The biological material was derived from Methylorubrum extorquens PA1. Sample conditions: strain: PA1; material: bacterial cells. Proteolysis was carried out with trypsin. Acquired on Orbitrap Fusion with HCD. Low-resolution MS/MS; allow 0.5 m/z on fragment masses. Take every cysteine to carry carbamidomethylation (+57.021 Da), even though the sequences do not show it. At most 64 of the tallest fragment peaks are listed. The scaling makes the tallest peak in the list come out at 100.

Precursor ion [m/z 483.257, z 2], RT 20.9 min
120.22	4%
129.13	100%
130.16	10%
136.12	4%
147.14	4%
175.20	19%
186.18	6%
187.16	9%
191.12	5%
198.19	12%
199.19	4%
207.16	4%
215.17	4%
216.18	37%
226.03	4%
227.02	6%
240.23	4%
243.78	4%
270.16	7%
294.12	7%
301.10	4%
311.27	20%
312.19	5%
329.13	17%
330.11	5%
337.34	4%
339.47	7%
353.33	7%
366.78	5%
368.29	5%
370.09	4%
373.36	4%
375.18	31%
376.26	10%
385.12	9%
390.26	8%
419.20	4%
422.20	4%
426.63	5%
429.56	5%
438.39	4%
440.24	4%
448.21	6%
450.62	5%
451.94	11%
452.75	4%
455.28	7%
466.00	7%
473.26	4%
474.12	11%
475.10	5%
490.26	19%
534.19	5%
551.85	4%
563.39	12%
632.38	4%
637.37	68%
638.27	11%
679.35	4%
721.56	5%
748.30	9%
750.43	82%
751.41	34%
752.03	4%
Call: SKLFDAER
Probability correct: 0.99
Other candidates: none in contention
Elemental formula: C42H68N12O14 | Cleavages seen: 5 of 7 | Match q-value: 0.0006 | Protein: Peptide chain release factor 1 (prfA, A9W1A4) | Observed mass: 964.499 Da | Order not fixed by the main ion series: S1-K2, A6-E7
Fragment annotation:
750.43: y6
637.37: y5
216.18: b2
751.41: y6 isotope
375.18: y3
311.27: b3-H2O
490.26: y4
175.20: y1
329.13: b3
198.19: b2-H2O
563.39: a5
474.12: p-H2O++
638.27: y5 isotope
376.26: y3 isotope
473.26: y4-NH3
120.22: immonium F